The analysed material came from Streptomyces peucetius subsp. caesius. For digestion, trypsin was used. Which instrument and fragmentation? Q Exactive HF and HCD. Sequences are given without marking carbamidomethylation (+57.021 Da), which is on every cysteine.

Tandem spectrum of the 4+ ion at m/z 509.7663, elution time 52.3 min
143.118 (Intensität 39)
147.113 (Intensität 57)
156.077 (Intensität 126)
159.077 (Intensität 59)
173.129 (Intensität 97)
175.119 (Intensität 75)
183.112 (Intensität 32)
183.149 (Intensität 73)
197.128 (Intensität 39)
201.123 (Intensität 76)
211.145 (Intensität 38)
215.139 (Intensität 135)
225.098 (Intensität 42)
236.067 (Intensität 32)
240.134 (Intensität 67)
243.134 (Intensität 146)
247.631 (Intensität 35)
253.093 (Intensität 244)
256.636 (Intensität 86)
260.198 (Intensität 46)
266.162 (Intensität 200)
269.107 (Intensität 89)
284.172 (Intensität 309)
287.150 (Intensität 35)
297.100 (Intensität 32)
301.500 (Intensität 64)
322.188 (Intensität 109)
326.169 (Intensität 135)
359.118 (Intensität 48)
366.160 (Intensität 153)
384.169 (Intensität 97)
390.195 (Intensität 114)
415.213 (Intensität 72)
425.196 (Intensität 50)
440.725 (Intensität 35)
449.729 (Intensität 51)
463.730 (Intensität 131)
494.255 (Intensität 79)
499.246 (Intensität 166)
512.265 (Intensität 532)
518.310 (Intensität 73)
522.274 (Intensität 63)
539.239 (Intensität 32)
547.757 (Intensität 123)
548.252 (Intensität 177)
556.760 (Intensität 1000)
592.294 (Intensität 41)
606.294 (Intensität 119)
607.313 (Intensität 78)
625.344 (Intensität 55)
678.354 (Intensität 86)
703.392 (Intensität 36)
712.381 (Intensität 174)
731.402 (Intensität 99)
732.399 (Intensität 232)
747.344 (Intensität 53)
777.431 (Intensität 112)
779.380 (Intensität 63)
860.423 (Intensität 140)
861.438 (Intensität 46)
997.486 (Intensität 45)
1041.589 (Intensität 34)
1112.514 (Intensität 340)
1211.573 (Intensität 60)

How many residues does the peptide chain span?
It has 17 residues.

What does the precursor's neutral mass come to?
Taking the proton mass 1.00728 off the m/z and then multiplying by 4 gives 2035.036 Da.

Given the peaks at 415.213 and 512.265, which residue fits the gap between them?
The step is 97.052; proline (P) has residue mass 97.053 and matches it.

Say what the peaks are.
m/z 147.113: y1
m/z 284.172: y2
m/z 415.213: y3
m/z 512.265: y4
m/z 256.636: y4^2
m/z 625.344: y5
m/z 712.381: y6
m/z 253.093: b2
m/z 522.274: b4
m/z 779.380: b6
m/z 390.195: b6^2
m/z 463.730: b7^2
m/z 997.486: b8
m/z 499.246: b8^2
m/z 1112.514: b9
m/z 556.760: b9^2
m/z 1211.573: b10
m/z 606.294: b10^2
m/z 266.162: y2-H2O
m/z 494.255: y4-H2O
m/z 547.757: b9-H2O^2
m/z 548.252: b9-NH3^2
m/z 225.098: a2
m/z 173.129: internal LS-CO
m/z 183.112: internal LS-H2O
m/z 183.149: internal LP-CO
m/z 201.123: internal LS
m/z 211.145: internal LP
m/z 269.107: internal MH
m/z 366.160: internal PMH

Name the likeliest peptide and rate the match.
{"DHLRQEFADVLSLPMHK": "high, 99%"}